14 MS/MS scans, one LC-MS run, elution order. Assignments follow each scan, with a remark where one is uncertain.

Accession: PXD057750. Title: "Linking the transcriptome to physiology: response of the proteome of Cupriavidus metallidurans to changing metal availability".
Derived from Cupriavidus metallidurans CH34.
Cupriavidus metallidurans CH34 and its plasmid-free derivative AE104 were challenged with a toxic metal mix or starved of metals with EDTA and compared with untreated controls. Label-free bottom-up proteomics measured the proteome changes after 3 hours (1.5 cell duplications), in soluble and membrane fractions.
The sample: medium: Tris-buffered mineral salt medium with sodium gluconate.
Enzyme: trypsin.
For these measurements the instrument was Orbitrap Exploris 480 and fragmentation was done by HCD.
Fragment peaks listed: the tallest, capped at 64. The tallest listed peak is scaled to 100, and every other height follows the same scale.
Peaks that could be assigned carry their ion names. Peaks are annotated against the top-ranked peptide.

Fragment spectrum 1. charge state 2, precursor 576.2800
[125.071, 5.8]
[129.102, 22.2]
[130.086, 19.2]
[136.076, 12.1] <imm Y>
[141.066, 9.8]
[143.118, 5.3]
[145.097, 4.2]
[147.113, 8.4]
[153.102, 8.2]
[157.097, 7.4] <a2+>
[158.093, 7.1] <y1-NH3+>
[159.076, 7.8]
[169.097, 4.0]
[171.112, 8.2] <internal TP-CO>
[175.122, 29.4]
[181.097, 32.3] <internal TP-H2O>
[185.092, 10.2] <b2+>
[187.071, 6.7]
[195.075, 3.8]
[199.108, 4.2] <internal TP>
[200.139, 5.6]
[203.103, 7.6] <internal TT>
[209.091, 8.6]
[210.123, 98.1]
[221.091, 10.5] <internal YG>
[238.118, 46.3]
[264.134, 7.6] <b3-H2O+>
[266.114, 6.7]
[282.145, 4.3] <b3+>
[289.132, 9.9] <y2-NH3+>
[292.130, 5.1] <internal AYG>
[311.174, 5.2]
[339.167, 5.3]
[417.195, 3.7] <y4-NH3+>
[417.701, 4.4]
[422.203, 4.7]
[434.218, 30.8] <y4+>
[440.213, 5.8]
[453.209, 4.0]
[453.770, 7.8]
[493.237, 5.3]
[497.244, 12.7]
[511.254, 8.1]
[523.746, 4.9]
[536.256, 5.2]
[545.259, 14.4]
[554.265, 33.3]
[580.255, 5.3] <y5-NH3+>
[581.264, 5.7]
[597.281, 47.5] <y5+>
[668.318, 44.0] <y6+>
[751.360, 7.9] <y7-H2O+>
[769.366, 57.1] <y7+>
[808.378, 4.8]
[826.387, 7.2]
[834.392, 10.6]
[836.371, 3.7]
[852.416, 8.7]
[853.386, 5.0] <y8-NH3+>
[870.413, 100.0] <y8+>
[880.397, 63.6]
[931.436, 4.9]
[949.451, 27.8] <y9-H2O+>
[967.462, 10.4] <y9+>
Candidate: T(-h2o)TPTTAYGAMR, probability 0.35; else TT(-h2o)PTTAYGAMR, probability 0.35; else TTPT(-h2o)TAYGAMR, probability 0.10
Same sequence; the site is what is uncertain.

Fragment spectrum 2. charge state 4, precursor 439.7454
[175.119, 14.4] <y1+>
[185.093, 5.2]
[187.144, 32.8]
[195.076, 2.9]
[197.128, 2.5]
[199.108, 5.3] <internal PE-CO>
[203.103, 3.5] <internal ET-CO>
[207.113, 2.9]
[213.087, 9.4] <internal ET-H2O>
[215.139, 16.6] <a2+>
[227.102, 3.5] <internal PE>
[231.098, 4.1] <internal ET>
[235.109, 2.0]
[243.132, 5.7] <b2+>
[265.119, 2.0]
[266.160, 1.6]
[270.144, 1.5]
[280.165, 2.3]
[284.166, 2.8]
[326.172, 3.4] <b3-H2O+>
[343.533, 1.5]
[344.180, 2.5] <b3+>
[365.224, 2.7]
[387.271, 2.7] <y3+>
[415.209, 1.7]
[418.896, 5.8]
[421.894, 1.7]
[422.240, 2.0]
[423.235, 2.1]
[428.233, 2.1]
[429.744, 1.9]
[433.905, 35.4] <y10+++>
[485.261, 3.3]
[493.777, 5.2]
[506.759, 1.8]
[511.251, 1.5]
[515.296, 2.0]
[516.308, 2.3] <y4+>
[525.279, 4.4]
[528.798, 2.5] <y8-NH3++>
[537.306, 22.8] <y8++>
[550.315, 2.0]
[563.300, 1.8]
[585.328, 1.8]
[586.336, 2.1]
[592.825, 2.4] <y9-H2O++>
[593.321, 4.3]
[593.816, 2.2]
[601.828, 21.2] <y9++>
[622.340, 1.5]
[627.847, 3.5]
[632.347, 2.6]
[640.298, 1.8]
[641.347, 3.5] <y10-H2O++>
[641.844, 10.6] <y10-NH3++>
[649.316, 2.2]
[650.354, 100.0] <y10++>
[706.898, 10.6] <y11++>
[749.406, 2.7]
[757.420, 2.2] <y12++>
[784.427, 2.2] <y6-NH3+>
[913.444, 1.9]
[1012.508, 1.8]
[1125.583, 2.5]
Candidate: IETLPESK(cam)REEVIR, probability 0.60; else IETLPESKRE(cam)EVIR, probability 0.05
Same sequence; the site is what is uncertain.

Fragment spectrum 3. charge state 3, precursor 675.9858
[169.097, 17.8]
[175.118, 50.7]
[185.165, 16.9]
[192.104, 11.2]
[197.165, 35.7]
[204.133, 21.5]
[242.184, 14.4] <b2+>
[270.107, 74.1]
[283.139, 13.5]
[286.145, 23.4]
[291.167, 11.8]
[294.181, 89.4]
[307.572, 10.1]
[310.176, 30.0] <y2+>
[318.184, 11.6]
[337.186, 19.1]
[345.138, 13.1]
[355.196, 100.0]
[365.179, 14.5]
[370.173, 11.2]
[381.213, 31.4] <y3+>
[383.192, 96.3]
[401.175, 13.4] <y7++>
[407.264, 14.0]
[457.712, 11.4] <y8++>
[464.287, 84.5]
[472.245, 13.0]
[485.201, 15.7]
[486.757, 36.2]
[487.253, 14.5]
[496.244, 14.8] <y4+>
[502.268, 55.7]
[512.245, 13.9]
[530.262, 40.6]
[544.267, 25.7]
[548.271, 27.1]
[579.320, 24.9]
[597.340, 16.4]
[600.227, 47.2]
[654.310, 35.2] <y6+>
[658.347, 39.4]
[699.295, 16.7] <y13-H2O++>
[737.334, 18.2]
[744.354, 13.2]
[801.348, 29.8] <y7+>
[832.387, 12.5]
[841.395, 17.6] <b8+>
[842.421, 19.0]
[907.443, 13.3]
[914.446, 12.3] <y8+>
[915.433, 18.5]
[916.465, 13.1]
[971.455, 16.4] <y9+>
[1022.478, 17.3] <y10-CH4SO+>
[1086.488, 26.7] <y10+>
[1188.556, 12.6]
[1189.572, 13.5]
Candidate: LKPANSDDVN(deam)GLM(ox)SADAYK, probability 0.90

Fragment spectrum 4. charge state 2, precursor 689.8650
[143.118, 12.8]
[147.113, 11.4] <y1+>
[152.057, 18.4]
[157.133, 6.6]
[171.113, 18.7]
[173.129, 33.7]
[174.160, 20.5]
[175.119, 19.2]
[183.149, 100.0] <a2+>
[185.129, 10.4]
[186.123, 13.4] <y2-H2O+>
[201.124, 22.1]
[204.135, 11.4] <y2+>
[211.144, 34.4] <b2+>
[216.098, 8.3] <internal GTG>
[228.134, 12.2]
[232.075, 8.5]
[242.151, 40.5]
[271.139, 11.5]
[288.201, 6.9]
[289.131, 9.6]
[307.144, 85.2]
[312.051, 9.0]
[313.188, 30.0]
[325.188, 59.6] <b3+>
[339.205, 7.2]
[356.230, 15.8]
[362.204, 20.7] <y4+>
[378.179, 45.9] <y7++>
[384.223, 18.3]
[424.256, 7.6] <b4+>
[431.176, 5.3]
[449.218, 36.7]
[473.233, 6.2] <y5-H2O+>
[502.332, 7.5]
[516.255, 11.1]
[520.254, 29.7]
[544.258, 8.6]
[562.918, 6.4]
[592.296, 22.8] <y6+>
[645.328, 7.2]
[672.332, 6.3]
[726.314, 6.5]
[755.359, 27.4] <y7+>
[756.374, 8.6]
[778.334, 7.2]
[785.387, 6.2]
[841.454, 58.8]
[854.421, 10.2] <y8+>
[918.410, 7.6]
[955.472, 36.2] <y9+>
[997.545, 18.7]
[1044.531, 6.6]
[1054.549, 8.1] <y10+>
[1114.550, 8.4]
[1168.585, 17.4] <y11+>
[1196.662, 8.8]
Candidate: PINVTVYTEGTGK, probability 0.99

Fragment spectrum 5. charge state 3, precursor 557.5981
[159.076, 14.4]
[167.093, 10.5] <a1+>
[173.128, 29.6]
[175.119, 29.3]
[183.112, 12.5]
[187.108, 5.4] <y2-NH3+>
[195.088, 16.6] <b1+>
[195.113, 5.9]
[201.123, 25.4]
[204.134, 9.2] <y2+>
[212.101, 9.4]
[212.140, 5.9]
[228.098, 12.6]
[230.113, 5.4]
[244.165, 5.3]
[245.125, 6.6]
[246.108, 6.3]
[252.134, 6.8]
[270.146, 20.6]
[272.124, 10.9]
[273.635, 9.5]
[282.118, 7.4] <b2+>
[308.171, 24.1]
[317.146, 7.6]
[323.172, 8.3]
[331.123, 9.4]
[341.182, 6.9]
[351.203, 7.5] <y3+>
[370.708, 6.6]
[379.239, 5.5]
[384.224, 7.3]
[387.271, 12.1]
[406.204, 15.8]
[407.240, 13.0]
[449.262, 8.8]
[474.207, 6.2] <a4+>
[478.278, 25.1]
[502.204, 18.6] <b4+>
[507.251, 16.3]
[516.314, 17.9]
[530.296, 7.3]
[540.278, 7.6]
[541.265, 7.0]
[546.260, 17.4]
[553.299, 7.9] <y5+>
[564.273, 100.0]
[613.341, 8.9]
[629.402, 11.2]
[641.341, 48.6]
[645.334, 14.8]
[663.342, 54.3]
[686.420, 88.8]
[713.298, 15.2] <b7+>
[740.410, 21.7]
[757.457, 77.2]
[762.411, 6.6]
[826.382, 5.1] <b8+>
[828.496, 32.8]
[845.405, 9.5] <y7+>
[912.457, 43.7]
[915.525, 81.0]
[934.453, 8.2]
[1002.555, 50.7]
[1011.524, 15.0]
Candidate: (cam)-HSGYPGGIYETTFGK, probability 0.20; else H(cam)SGYPGGIYETTFGK, probability 0.15
Same sequence; the site is what is uncertain.

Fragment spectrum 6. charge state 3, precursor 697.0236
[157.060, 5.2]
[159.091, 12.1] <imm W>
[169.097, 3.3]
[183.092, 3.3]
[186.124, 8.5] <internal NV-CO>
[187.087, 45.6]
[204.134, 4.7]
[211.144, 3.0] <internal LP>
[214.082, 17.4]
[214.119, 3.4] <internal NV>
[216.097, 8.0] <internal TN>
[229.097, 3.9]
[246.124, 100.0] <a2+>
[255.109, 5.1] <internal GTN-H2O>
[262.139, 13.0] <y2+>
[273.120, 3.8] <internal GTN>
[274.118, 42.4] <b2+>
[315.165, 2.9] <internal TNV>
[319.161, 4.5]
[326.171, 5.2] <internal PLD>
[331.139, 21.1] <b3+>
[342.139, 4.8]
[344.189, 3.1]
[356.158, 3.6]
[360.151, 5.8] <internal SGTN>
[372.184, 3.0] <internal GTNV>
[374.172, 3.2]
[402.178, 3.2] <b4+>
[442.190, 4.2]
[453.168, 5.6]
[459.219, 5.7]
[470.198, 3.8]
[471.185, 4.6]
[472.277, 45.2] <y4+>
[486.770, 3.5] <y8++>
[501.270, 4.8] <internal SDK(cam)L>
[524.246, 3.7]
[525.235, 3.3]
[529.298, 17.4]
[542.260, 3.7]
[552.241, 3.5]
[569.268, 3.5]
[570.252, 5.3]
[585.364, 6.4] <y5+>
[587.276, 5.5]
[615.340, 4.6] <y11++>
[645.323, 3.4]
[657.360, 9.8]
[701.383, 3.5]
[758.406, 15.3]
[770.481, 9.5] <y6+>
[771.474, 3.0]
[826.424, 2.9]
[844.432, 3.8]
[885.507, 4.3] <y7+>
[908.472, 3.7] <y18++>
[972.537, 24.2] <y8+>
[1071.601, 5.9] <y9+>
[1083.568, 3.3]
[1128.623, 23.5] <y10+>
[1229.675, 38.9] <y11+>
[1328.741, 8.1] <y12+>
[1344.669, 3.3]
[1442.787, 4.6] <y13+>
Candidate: SWGASGTNVTGVSDK(cam)LPLDK, probability 0.60; else SWGASGTNVTGVSDKLPLDK(cam), probability 0.15
Same sequence; the site is what is uncertain.

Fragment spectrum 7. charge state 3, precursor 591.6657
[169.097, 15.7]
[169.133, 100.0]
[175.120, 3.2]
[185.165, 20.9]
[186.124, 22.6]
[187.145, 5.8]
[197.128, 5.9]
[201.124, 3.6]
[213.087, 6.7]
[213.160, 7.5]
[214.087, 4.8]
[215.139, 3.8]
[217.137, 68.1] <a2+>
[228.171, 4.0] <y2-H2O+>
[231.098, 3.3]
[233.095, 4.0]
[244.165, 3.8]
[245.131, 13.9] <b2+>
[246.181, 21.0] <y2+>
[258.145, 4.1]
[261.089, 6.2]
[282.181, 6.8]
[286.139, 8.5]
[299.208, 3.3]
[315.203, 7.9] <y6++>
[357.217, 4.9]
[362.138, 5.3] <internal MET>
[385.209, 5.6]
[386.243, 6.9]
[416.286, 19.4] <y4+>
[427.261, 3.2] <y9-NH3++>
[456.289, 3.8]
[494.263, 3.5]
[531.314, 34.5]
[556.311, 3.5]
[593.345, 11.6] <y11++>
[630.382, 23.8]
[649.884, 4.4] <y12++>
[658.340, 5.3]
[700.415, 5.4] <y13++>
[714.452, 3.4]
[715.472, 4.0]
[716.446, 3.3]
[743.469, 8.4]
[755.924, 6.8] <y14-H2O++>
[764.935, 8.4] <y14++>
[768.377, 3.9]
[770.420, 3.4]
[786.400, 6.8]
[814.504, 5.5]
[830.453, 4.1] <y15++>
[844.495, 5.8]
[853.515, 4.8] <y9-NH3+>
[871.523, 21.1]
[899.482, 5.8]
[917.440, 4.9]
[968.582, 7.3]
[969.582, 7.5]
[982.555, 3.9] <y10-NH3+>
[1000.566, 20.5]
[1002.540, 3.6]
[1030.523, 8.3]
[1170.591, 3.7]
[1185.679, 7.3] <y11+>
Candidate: LMETLK(cm)EGAIVNGIVK, probability 0.60

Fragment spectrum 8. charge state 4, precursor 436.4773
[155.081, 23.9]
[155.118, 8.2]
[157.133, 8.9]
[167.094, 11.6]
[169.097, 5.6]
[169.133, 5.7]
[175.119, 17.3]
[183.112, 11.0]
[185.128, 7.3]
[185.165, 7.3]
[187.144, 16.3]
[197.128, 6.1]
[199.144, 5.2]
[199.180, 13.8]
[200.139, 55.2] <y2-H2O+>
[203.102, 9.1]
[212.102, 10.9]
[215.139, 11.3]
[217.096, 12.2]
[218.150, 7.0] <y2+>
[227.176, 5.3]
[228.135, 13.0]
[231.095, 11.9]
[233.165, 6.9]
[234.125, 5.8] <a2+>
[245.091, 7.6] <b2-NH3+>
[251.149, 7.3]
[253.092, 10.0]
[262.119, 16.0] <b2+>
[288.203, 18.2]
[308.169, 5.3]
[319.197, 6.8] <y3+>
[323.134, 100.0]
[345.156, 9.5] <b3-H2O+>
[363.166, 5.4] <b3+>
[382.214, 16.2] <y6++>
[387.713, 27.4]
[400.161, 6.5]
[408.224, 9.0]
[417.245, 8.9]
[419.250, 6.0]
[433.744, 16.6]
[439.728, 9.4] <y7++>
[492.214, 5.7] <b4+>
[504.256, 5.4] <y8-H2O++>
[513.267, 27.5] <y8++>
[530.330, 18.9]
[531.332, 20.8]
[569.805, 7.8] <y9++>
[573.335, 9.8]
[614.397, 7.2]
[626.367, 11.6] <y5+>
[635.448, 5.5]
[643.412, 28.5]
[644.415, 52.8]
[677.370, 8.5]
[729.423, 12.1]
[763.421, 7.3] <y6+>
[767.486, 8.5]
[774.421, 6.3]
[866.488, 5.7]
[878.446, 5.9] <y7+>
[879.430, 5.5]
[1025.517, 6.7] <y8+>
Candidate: FNTEIIFDHIH(cam)TAK, probability 0.65; else FNTEIIFDH(cam)IHTAK, probability 0.05
Same sequence; the site is what is uncertain.

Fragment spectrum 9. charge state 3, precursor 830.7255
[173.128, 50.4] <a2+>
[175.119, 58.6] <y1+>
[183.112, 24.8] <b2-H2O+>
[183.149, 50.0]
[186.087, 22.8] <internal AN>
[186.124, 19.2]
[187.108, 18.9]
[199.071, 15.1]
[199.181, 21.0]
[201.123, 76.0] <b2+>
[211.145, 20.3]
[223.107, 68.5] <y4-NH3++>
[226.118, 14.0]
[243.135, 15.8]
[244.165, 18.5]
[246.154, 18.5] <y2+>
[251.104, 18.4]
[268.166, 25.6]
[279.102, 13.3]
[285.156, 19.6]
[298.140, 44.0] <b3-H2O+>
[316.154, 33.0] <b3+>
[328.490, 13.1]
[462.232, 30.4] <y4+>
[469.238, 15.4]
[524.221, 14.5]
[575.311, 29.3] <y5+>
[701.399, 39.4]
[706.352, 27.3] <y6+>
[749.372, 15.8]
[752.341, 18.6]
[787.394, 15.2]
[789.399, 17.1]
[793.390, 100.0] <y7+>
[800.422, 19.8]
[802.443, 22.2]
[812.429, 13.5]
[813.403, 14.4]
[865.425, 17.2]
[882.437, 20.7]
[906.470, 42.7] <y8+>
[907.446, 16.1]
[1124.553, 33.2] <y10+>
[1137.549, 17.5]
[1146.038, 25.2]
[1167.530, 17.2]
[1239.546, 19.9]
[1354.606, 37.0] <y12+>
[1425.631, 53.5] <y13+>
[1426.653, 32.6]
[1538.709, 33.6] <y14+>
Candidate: VTDINSANHLAN(deam)DSMISMISEAR, probability 0.90

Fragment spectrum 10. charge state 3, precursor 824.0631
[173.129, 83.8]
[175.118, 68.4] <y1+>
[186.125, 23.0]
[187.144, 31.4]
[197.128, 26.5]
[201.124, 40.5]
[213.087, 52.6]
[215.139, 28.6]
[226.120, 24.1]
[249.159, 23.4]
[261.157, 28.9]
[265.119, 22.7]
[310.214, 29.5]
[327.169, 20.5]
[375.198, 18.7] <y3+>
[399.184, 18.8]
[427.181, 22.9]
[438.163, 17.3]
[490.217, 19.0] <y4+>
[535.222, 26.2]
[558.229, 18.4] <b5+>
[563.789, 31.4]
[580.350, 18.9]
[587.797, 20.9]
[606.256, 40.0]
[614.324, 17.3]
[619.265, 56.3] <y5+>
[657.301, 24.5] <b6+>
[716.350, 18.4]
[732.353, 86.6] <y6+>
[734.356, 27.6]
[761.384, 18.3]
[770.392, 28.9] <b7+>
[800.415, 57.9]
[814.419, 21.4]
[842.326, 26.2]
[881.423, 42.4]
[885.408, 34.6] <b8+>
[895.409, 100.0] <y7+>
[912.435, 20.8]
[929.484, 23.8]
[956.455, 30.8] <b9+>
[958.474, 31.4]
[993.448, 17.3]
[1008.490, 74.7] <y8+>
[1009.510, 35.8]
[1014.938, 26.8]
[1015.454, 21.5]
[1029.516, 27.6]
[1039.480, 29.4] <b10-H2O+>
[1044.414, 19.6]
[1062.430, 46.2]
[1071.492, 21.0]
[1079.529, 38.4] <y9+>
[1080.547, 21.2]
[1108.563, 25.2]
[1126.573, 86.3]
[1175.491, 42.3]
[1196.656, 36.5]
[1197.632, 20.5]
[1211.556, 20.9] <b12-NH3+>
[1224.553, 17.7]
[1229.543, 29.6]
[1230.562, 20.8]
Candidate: AFSDHVLDATNGYALYIEDEAR, probability 0.90

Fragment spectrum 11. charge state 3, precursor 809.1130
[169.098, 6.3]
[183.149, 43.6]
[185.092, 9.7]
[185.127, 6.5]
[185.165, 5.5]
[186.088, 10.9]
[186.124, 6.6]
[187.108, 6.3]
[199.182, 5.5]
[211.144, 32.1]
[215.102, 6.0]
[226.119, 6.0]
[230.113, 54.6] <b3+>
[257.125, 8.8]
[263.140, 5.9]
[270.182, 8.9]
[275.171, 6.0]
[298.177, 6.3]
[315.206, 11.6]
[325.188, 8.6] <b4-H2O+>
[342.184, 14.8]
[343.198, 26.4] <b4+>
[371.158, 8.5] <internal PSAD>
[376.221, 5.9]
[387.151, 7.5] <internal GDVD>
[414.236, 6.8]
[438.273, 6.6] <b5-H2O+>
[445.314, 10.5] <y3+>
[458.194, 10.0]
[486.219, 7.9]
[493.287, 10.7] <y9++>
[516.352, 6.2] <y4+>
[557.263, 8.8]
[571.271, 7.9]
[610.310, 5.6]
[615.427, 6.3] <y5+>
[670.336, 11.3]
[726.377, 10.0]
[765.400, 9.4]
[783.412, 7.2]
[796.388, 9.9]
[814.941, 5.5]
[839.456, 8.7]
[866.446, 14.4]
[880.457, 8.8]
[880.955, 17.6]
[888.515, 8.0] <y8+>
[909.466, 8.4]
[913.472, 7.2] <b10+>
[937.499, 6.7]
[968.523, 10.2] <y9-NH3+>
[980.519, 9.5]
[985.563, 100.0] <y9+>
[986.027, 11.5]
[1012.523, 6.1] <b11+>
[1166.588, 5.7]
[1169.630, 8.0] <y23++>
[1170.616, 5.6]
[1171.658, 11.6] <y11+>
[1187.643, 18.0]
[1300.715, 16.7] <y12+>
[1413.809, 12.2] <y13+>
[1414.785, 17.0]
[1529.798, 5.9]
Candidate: SAALLAGDVDVIESVPSADVAK(cam)LK, probability 0.40; else SAALLAGDVDVIESVPSADVAKLK(cam), probability 0.35
Same sequence; the site is what is uncertain.

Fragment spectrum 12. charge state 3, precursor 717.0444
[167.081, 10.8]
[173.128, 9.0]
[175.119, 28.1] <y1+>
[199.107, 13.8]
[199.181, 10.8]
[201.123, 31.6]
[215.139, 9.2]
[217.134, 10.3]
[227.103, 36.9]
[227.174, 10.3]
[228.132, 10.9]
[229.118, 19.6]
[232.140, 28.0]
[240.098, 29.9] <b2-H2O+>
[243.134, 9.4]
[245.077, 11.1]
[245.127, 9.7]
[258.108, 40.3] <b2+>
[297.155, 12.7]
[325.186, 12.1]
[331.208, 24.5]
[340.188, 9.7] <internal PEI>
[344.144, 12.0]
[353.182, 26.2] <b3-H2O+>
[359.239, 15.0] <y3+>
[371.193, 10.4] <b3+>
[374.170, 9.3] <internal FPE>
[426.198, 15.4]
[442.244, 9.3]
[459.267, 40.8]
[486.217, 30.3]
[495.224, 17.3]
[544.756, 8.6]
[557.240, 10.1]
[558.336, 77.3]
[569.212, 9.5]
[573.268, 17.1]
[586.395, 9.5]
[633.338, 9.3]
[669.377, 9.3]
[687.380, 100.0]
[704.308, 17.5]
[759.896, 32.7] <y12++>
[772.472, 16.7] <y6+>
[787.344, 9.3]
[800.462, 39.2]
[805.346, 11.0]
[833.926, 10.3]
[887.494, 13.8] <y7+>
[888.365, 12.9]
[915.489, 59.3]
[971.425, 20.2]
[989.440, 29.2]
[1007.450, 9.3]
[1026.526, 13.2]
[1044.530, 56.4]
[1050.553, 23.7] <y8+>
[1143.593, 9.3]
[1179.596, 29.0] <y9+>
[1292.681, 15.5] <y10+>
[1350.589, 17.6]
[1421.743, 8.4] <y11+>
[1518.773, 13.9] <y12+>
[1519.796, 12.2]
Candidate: EQIIFPEIEYDK(cam)IDALR, probability 0.70

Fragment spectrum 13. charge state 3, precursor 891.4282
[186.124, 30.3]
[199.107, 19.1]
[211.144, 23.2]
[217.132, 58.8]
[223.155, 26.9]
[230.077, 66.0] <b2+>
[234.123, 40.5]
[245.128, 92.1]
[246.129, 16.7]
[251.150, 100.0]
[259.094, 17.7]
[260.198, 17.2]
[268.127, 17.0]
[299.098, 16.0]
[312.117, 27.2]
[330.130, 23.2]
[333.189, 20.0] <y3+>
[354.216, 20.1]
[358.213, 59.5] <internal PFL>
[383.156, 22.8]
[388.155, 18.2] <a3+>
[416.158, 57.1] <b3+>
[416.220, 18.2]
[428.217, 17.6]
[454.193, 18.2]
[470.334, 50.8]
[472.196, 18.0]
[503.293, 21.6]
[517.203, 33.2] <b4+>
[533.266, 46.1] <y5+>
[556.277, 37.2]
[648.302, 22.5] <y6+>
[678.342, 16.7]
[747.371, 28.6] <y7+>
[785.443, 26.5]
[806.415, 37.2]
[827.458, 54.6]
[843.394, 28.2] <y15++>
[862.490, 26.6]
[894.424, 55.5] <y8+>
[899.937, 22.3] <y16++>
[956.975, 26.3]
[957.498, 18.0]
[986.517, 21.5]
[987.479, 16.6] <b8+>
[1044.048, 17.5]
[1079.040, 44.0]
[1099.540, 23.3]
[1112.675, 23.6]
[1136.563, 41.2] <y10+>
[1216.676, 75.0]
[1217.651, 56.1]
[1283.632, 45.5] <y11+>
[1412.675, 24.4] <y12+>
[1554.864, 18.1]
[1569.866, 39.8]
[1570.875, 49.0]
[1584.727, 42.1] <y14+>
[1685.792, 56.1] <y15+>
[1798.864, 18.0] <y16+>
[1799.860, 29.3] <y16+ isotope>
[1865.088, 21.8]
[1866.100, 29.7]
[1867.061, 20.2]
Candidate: NDWTPFLLTGDEFGK(cam)FVDAESAR, probability 0.75

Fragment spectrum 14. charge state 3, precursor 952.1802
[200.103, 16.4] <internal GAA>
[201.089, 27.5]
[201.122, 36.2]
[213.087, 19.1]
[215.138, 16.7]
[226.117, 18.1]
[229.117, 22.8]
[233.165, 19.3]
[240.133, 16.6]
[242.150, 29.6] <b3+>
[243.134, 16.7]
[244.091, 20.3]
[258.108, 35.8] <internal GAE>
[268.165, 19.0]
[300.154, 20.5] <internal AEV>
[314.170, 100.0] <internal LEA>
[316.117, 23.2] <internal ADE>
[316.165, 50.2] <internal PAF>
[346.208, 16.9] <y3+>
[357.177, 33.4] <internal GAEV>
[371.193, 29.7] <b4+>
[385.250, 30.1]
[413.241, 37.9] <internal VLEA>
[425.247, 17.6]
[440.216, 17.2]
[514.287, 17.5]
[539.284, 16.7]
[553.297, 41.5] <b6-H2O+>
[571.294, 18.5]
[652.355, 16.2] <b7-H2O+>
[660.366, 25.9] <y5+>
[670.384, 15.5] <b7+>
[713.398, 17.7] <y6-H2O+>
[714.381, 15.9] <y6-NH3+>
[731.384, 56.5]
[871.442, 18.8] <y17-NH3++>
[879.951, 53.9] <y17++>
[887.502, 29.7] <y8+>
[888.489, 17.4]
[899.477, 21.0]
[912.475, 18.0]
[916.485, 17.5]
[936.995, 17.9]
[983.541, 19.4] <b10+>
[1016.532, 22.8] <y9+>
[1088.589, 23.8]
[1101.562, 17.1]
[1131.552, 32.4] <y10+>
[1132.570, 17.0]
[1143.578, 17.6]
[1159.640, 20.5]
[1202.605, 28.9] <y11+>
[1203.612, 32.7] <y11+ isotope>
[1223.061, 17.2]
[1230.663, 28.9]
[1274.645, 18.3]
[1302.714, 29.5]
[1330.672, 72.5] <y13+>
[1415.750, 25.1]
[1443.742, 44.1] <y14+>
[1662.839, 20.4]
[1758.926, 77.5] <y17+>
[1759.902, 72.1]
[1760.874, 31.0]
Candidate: LGAEVTVLEALPAFLGAADEGVAK(cam)EAQK, probability 0.35